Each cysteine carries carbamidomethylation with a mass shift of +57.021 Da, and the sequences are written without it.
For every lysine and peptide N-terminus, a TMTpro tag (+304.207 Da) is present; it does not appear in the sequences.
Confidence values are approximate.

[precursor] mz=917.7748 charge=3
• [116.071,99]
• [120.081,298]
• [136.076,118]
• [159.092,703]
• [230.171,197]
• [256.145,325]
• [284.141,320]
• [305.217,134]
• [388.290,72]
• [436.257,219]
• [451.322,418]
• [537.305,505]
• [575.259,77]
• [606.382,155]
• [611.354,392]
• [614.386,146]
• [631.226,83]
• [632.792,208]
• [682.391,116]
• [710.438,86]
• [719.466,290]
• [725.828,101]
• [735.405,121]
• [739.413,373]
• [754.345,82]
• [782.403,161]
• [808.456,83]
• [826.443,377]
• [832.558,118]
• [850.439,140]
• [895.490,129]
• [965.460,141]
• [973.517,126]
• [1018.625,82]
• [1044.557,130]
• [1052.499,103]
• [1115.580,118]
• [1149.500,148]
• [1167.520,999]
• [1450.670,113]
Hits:
1. MTPTDDSDPWWAAFSGACK 99%
Modified residues: only the fixed ones; Elemental formula: C110[13C]14H181N25[15N]4O37S2; Calculated monoisotopic mass: 2750.2966 Da; Error: +2.2 ppm; Explained intensity: 73%; Cleavages seen: 15 of 18; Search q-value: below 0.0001; From protein: Aminoacylase-1 (Acy1, Q99JW2); Residues: 314-332; Taxon: Mus musculus
Annotation:
• [116.071,99] "unknown"
• [120.081,298] "imm. F"
• [136.076,118] "unknown"
• [159.092,703] "imm. W"
• [230.171,197] "unknown"
• [256.145,325] "int PW-CO"
• [284.141,320] "int PW"
• [305.217,134] "whole tag"
• [388.290,72] "unknown"
• [436.257,219] "b1"
• [451.322,418] "y1"
• [537.305,505] "b2"
• [575.259,77] "unknown"
• [606.382,155] "unknown"
• [611.354,392] "y2"
• [614.386,146] "unknown"
• [631.226,83] "int PTDDSD"
• [632.792,208] "unknown"
• [682.391,116] "y3"
• [710.438,86] "unknown"
• [719.466,290] "unknown"
• [725.828,101] "unknown"
• [735.405,121] "b4"
• [739.413,373] "y4"
• [754.345,82] "unknown"
• [782.403,161] "unknown"
• [808.456,83] "unknown"
• [826.443,377] "y5"
• [832.558,118] "unknown"
• [850.439,140] "b5"
• [895.490,129] "unknown"
• [965.460,141] "b6"
• [973.517,126] "y6"
• [1018.625,82] "unknown"
• [1044.557,130] "y7"
• [1052.499,103] "b7"
• [1115.580,118] "y8"
• [1149.500,148] "b8-H2O"
• [1167.520,999] "b8"
• [1450.670,113] "unknown"

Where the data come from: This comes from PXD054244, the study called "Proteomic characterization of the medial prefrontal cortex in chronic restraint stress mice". Species of origin: Mus musculus. Conditions of this sample: material: medial prefrontal cortex. Proteolytic enzyme: trypsin. Data acquired on Orbitrap Fusion Lumos.